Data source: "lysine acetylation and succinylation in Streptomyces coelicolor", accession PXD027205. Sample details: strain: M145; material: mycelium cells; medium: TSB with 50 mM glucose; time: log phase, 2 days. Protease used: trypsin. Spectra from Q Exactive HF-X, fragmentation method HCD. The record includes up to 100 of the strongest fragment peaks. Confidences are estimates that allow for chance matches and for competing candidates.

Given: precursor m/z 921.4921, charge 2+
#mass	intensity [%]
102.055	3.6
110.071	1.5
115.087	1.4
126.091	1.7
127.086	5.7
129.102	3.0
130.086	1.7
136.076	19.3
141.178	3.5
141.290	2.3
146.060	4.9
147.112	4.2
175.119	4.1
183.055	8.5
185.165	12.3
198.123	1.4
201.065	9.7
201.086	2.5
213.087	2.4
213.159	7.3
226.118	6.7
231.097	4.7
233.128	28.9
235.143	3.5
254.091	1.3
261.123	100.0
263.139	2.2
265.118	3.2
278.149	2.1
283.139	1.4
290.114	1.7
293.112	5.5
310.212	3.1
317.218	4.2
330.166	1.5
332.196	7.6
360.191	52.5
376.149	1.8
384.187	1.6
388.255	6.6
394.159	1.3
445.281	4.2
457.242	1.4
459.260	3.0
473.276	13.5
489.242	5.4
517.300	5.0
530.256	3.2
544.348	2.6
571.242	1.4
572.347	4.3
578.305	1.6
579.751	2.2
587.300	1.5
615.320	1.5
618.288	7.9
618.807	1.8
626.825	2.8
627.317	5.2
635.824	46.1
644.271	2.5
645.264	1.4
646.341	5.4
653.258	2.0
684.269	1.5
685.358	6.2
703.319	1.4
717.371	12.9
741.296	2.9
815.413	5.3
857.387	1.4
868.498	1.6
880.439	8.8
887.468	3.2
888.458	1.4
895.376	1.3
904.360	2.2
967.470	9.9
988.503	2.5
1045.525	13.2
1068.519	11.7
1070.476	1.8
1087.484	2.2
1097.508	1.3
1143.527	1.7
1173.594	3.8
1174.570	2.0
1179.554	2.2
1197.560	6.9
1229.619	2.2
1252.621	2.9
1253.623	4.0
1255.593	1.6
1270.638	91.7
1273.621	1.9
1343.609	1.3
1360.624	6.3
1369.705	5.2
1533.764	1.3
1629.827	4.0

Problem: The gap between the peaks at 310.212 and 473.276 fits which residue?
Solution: The gap comes to 163.064. The residue that fits is tyrosine (Y), residue mass 163.063.

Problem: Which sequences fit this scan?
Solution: IVPYVPQGTK[Acetyl]VEQGER (confidence 99%)

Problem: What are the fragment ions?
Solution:
mz,ion
1270.638,y(11)
360.191,internal VPY
635.824,y(11) 2+
136.076,Y immonium
473.276,b(4)
1045.525,y(9)
185.165,a(2)
618.288,y(5)
213.159,b(2)
685.358,y(12) 2+
489.242,y(4)
815.413,y(14) 2+
1369.705,y(12)
627.317,y(11)-NH3 2+
572.347,b(5)
445.281,a(4)
175.119,y(1)
1629.827,y(14)
1253.623,y(11)-NH3
1173.594,y(10)
102.055,E immonium
887.468,y(7)
310.212,b(3)
459.260,internal VPYV
1252.621,y(11)-H2O
626.825,y(11)-H2O 2+
544.348,a(5)
988.503,y(8)
126.091,K(ac)-NH3 immonium
384.187,internal PQGT
587.300,y(10) 2+
457.242,internal PYVP
283.139,internal PQG

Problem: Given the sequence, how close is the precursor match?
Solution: The theoretical m/z is 921.4914, which gives an error of +0.7 ppm.

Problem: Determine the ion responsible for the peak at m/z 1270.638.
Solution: m/z 1270.638 corresponds to y(11), i.e. the last 11 residues (PQGTKVEQGER), charge 1+.

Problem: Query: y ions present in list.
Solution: y1, y4, y5, y7, y8, y9, y10, y11, y12 and y14.

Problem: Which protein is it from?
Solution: Phosphatidylserine decarboxylase proenzyme (psd, Q9ZBK6), residues 165 to 180.